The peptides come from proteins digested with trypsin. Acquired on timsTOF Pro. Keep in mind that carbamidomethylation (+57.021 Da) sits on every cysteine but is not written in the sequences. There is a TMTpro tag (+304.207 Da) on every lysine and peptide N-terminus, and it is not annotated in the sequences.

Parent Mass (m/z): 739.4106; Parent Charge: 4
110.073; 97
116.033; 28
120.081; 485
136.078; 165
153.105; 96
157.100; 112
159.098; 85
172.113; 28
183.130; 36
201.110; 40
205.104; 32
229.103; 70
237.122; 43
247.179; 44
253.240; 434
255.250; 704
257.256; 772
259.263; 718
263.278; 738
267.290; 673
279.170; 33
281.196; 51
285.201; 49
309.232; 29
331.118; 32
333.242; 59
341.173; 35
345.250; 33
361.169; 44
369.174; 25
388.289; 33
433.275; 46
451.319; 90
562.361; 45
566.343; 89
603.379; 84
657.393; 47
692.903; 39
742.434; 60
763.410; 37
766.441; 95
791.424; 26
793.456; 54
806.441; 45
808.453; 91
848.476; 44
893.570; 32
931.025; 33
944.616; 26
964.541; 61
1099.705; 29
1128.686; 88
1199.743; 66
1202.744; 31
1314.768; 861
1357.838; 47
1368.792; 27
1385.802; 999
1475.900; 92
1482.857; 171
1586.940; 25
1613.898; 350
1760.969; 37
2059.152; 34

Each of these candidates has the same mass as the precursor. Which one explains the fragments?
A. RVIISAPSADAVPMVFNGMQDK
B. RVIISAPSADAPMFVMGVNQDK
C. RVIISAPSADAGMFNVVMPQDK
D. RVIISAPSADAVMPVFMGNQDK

Option B, RVIISAPSADAPMFVMGVNQDK. Matches among the b and y ions: 7 for A, 11 for B, 7 for C and 8 for D.

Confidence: very high
Assignments:
m/z 120.081: immonium F
m/z 451.319: y1
m/z 566.343: y2
m/z 791.424: y4-NH3
m/z 808.453: y4
m/z 944.616: b6
m/z 964.541: y6
m/z 1199.743: b9
m/z 1314.768: b10
m/z 1368.792: b11-NH3
m/z 1385.802: b11
m/z 1482.857: b12
m/z 1613.898: b13
m/z 1760.969: b14